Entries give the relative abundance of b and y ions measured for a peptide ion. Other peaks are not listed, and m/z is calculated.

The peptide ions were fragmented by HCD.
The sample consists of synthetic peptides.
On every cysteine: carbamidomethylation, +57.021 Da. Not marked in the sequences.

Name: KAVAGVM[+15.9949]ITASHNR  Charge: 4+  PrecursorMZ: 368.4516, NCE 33
175.12=100 "y1"
200.14=4 "b2"
213.61=11 "y3++"
257.13=20 "y4++"
289.16=21 "y2"
292.65=13 "y5++"
299.21=11 "b3"
343.17=36 "y6++"
370.24=7 "b4"
399.71=9 "y7++"
426.22=20 "y3"
427.27=73 "b5"
473.23=6 "y8++"
513.25=44 "y4"
526.33=42 "b6"
584.29=43 "y5"
685.34=60 "y6"
798.42=6 "y7"

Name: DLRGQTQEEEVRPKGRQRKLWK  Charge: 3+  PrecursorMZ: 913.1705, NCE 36
147.11=10 "y1"
229.12=10 "b2"
333.19=8 "y2"
385.22=37 "b3"
442.24=11 "b4"
574.37=14 "y4"
648.90=20 "y10++"
721.36=48 "b12++"
730.47=7 "y5"
776.49=100 "y12++"
841.01=24 "y13++"
858.53=12 "y6"
905.53=25 "y14++"
928.45=20 "b8"
1057.49=14 "b9"
1177.15=22 "y19++"
1186.53=27 "b10"

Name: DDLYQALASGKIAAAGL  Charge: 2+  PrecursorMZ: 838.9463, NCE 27
132.10=25 "y1"
189.12=41 "y2"
231.06=10 "b2"
260.16=31 "y3"
331.20=17 "y4"
344.15=100 "b3"
402.23=11 "y5"
507.21=32 "b4"
635.27=17 "b5"
638.33=11 "b12++"
643.41=8 "y7"
673.85=14 "b13++"
700.44=50 "y8"
706.30=71 "b6"
709.37=14 "b14++"
787.47=80 "y9"
819.39=31 "b7"
858.50=94 "y10"
890.43=28 "b8"
971.59=55 "y11"
977.46=10 "b9"
1042.63=47 "y12"
1170.68=20 "y13"
1275.66=15 "b12"
1346.70=10 "b13"
1417.73=9 "b14"

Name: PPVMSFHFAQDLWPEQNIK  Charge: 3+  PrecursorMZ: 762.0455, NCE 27
147.11=12 "y1"
260.20=3 "y2"
364.70=10 "y6++"
374.24=5 "y3"
398.69=18 "b7++"
472.23=17 "b8++"
507.75=17 "b9++"
571.78=15 "b10++"
629.29=83 "b11++"
631.34=5 "y5"
659.32=4 "b6"
685.83=30 "b12++"
728.39=100 "y6"
778.87=15 "b13++"
796.38=16 "b7"
914.47=39 "y7"
1014.49=4 "b9"
1027.56=4 "y8"
1142.58=11 "y9"
1257.57=4 "b11"
1341.68=4 "y11"

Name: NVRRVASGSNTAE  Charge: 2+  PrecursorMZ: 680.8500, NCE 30
148.06=8 "y1"
219.10=25 "y2"
370.22=11 "b3"
420.74=15 "b8++"
464.26=11 "b9++"
521.28=20 "b10++"
571.80=35 "b11++"
607.32=100 "b12++"
623.83=8 "y12++"
991.48=12 "y10"

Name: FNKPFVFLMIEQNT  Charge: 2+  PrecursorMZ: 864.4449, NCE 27
120.07=14 "y1"
234.11=58 "y2"
262.12=31 "b2"
362.17=55 "y3"
390.21=28 "b3"
491.21=22 "y4"
497.28=15 "b8++"
562.80=18 "b9++"
619.34=17 "b10++"
634.33=32 "b5"
683.87=12 "b11++"
733.40=81 "b6"
747.89=13 "b12++"
804.92=18 "b13++"
880.47=54 "b7"
993.56=68 "b8"
995.49=23 "y8"
1124.60=100 "b9"
1237.68=88 "b10"
1338.68=18 "y11"
1366.72=63 "b11"
1494.78=44 "b12"

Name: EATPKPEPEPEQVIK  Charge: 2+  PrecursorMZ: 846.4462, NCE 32
147.11=19 "y1"
201.09=13 "b2"
260.20=20 "y2"
359.27=9 "y3"
470.26=6 "y8++"
583.31=11 "y10++"
647.36=8 "y11++"
667.32=5 "b12++"
695.88=16 "y12++"
713.42=32 "y6"
716.85=5 "b13++"
746.41=8 "y13++"
939.51=50 "y8"
979.47=22 "b9"
1165.61=100 "y10"
1205.57=9 "b11"
1293.70=6 "y11"
1333.63=6 "b12"
1390.76=14 "y12"
1432.70=8 "b13"

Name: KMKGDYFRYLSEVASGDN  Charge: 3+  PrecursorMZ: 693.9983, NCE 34
133.06=100 "y1"
248.09=28 "y2"
260.14=11 "b2"
305.11=11 "y3"
388.24=5 "b3"
392.14=20 "y4"
463.18=8 "y5"
513.76=2 "b8++"
560.29=6 "b5"
651.84=10 "b10++"
695.35=15 "b11++"
723.35=3 "b6"
759.87=79 "b12++"
809.41=48 "b13++"
844.93=38 "b14++"
888.44=9 "b15++"
916.95=5 "b16++"
974.47=13 "b17++"
1026.52=2 "b8"

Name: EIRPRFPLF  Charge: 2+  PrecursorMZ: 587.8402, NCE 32
166.09=20 "y1"
243.13=1 "b2"
279.17=2 "y2"
326.70=9 "b5++"
376.22=6 "y3"
399.24=7 "b3"
400.23=4 "b6++"
448.76=2 "b7++"
466.78=2 "y7++"
505.30=16 "b8++"
523.32=100 "y8++"
652.39=2 "b5"
776.45=29 "y6"

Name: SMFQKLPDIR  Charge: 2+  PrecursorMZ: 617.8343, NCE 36
175.12=20 "y1"
219.08=16 "b2"
288.20=100 "y2"
366.15=6 "b3"
371.23=1 "y6++"
494.21=2 "b4"
500.28=23 "y4"
613.37=19 "y5"
735.39=8 "b6"
741.46=28 "y6"
869.52=12 "y7"
1016.59=11 "y8"

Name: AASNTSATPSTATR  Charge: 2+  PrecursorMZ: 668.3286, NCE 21
143.08=2 "b2"
175.12=1 "y1"
230.11=3 "b3"
276.17=5 "y2"
344.16=6 "b4"
347.20=9 "y3"
445.20=19 "b5"
448.25=2 "y4"
496.75=1 "y10++"
532.24=9 "b6"
535.28=2 "y5"
553.78=4 "y11++"
597.29=22 "y12++"
603.27=13 "b7"
632.34=100 "y6"
632.81=1 "y13++"
704.32=32 "b8"
733.38=42 "y7"
804.42=29 "y8"
888.41=2 "b10"
891.45=42 "y9"
989.45=5 "b11"
992.50=14 "y10"
1060.49=3 "b12"
1106.54=3 "y11"
1161.54=1 "b13"
1193.58=2 "y12"

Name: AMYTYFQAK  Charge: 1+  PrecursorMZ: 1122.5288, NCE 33
147.11=8 "y1"
203.08=31 "b2"
218.15=32 "y2"
346.21=52 "y3"
366.15=43 "b3"
467.20=59 "b4"
493.28=100 "y4"
630.26=24 "b5"
656.34=45 "y5"
757.39=31 "y6"
777.33=16 "b6"
905.39=6 "b7"
920.45=17 "y7"
976.42=9 "b8"